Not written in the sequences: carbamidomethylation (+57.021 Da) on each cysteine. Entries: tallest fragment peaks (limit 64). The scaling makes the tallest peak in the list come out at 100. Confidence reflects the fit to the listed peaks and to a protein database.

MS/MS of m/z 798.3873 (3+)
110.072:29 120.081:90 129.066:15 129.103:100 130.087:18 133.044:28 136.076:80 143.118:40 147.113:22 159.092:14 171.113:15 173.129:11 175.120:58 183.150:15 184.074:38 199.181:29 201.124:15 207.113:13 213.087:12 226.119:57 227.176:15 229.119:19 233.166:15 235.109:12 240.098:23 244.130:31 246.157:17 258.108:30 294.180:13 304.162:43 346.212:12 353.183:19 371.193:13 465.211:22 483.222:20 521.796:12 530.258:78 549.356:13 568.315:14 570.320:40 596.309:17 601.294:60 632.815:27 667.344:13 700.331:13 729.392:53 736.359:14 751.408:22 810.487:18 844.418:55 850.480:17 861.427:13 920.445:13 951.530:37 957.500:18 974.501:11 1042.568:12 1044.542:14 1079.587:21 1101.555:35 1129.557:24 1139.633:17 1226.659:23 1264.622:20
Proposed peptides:
- (pyro)-QADKGLASFLDYGSIDKAPEER 0.90
Modifications: cyclisation to pyroglutamate on the N-terminus
Molecular formula: C105H161N27O37
Matched intensity: 53%
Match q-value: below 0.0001
Protein match: Elongation factor Tu (NCU03737, Q1K7X3)
Taxon: Neurospora crassa
Measured neutral mass: 2392.140 Da
Assigned peaks:
110.072 29 n/a
120.081 90 immonium F
129.066 15 n/a
129.103 100 n/a
130.087 18 n/a
133.044 28 n/a
136.076 80 immonium Y
143.118 40 internal GL-CO
147.113 22 n/a
159.092 14 n/a
171.113 15 internal GL
173.129 11 internal SI-CO
175.120 58 y1+
183.150 15 n/a
184.074 38 n/a
199.181 29 n/a
201.124 15 internal SI
207.113 13 internal SF-CO
213.087 12 n/a
226.119 57 n/a
227.176 15 n/a
229.119 19 internal LD
233.166 15 n/a
235.109 12 internal SF
240.098 23 n/a
244.130 31 internal DK
246.157 17 n/a
258.108 30 n/a
294.180 13 n/a
304.162 43 y2+
346.212 12 n/a
353.183 19 n/a
371.193 13 n/a
465.211 22 b5-H2O+
483.222 20 b5+
521.796 12 n/a
530.258 78 y4+
549.356 13 n/a
568.315 14 a6+
570.320 40 n/a
596.309 17 b6+
601.294 60 y5+
632.815 27 y11++
667.344 13 b7+
700.331 13 n/a
729.392 53 y6+
736.359 14 b8-H2O+
751.408 22 n/a
810.487 18 n/a
844.418 55 y7+
850.480 17 n/a
861.427 13 n/a
920.445 13 n/a
951.530 37 n/a
957.500 18 y8+
974.501 11 n/a
1042.568 12 n/a
1044.542 14 y9+
1079.587 21 n/a
1101.555 35 y10+
1129.557 24 b11+
1139.633 17 n/a
1226.659 23 n/a
1264.622 20 y11+

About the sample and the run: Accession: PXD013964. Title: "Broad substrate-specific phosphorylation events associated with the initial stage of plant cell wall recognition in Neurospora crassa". Biological source: Neurospora crassa. Experimental condition: strain: FGSC 2489; genotype: wild type; medium: Vogel's salts, pre-grown on 2% sucrose; treatment: D-xylose; dose: 2 mM; time: 2 minute. Digestion: trypsin. Data acquired on Q Exactive.